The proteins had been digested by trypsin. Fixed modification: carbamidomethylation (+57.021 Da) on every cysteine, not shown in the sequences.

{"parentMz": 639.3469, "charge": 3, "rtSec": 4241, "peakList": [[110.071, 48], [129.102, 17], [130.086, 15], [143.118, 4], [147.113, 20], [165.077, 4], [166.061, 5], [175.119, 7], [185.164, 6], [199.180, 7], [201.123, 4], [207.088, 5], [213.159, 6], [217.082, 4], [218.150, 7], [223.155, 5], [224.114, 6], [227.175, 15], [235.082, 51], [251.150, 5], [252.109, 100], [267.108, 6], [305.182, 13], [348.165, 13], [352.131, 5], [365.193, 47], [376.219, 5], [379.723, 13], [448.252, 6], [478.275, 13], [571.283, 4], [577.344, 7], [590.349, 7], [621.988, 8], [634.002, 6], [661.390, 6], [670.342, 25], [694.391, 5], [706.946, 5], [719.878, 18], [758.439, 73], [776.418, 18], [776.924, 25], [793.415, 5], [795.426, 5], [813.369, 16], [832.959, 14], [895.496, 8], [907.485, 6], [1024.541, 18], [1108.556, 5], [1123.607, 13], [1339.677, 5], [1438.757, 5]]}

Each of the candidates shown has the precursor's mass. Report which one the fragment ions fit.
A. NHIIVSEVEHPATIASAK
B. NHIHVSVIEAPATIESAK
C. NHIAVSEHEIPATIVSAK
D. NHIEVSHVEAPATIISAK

It's A: NHIIVSEVEHPATIASAK. Matched b and y ions per candidate: 23 for A, 7 for B, 7 for C and 7 for D.

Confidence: 99%
Assignments:
147.113: y1 +K
218.150: y2 +A
305.182: y3 +S
376.219: y4 +A
590.349: y6 +TI
661.390: y7 +A
758.439: y8 +P
379.723: y8 2+
895.496: y9 +H
448.252: y9 2+
1024.541: y10 +E
1123.607: y11 +V
1339.677: y13 +SE
670.342: y13 2+
1438.757: y14 +V
719.878: y14 2+
776.418: y15 2+ +I
832.959: y16 2+ +I
252.109: b2 +NH
365.193: b3 +I
478.275: b4 +I
577.344: b5 +V
793.415: b7 +SE
129.102: y1-H2O
130.086: y1-NH3
201.123: y2-NH3
235.082: b2-NH3
348.165: b3-NH3
571.283: b10-NH3 2+
224.114: a2
185.164: int IV-CO
199.180: int II-CO
213.159: int IV
217.082: int SE
223.155: int HI-CO
227.175: int II
251.150: int HI
267.108: int EH
110.071: imm H
776.924: y15 2+ isotope